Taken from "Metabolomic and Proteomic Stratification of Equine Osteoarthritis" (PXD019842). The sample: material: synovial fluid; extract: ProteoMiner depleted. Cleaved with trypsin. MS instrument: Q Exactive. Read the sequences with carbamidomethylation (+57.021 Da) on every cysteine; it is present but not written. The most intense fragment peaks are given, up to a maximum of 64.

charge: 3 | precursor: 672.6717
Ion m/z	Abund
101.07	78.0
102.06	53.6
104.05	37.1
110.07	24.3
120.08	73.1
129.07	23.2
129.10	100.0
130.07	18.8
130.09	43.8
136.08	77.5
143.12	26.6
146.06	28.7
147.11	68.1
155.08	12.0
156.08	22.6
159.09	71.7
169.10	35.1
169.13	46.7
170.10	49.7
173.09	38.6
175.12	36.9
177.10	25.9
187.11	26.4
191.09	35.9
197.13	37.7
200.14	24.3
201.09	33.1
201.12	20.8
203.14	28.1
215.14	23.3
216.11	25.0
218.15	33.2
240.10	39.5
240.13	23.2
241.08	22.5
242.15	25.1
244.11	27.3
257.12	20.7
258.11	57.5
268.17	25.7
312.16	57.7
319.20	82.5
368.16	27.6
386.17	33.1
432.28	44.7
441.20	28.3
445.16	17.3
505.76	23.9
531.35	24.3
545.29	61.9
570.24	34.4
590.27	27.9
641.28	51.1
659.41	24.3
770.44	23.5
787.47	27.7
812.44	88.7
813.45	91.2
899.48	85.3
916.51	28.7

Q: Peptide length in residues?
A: It has 18 residues.

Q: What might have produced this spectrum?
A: MSPVDEEALQEQQVLTAK
Certainty: 0.99
Competing matches: none close

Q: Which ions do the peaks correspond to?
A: y1-H2O = 129.10; y3 = 319.20; imm. Q = 101.07; y1 = 147.11; internal PVD = 312.16; imm. E = 102.06; internal PVDEEA = 641.28; y4 = 432.28; y1-NH3 = 130.09; imm. M = 104.05; a2 = 191.09; internal PVDEE = 570.24; y2 = 218.15; internal QEQ = 386.17; y8 = 916.51; internal PVDE = 441.20; y7 = 787.47; internal QEQ-H2O = 368.16; y2-H2O = 200.14; y6 = 659.41; y5 = 531.35; y7-NH3 = 770.44; y2-NH3 = 201.12; internal DEEA = 445.16
Probably mixed in: AEGWSPAVPCLR, charge 2, m/z 671.83; its peaks: y1 = 175.12; b2 = 201.09; b3 = 258.11; y4 = 545.29; y7 = 812.44; y8 = 899.48